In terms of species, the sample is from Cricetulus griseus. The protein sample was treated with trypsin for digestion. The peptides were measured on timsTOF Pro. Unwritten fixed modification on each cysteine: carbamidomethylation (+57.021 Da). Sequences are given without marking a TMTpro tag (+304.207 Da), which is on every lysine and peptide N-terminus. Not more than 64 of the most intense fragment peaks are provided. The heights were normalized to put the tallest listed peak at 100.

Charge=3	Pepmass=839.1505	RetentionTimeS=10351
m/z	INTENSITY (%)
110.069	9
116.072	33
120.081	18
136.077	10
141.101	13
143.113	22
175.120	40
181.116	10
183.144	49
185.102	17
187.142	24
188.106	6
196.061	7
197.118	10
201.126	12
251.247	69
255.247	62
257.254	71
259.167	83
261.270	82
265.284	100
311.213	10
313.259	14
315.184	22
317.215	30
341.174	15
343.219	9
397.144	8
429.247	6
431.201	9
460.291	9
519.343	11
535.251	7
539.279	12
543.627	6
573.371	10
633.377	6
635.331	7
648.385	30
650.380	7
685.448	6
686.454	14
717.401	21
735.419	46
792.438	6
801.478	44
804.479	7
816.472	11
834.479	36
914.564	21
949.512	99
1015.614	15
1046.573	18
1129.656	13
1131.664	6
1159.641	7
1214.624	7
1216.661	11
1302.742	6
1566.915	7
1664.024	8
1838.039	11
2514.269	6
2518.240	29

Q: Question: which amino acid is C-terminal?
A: R = arginine.

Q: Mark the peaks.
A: {"175.120": "y1", "460.291": "y4", "573.371": "y5", "686.454": "y6", "801.478": "y7", "914.564": "y8", "1015.614": "y9", "1129.656": "y10", "650.380": "y12²⁺", "1566.915": "y15", "519.343": "b2", "648.385": "b3", "735.419": "b4", "834.479": "b5", "949.512": "b6", "1046.573": "b7", "1159.641": "b8", "1216.661": "b9", "717.401": "b4-H2O", "816.472": "b5-H2O"}

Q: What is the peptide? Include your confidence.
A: TLESVDPLGGLNTIDILTAIR
Assignment confidence: confident

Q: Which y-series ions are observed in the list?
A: y1, y4, y5, y6, y7, y8, y9, y10, y12 and y15.